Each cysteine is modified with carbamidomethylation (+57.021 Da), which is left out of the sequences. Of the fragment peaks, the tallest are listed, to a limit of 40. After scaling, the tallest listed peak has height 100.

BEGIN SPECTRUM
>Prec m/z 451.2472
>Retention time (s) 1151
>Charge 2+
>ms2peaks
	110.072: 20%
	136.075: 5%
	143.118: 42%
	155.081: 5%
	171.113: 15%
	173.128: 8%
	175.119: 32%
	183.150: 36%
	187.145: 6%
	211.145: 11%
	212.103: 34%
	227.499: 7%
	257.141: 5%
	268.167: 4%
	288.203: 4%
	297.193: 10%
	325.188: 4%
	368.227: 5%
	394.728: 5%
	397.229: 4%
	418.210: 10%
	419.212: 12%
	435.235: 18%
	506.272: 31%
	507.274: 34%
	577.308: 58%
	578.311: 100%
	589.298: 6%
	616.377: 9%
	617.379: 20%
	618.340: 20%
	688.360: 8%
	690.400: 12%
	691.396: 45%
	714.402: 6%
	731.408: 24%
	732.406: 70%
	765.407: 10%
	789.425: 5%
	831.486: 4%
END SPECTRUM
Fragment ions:
imm Y	136.08
y1	175.12
b3	212.10
internal GPL	268.17
a4	297.19
b4	325.19
y3-NH3	418.21
y3	435.24
y4	506.27
y5	577.31
y6	690.40
Peptide matches:
- GGPLAAPYR (0.99)
Modifications: none | Calculated monoisotopic mass: 900.4818 Da | Backbone bonds with an ion: 5 of 8 | Observed mass: 900.480 Da

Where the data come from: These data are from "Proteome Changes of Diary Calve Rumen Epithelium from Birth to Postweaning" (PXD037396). The sample comes from Bos taurus. Conditions of this sample: strain: Holstein; material: rumen epithelium. Proteins were cut into peptides with trypsin. Instrument: Q Exactive HF; fragmentation: HCD.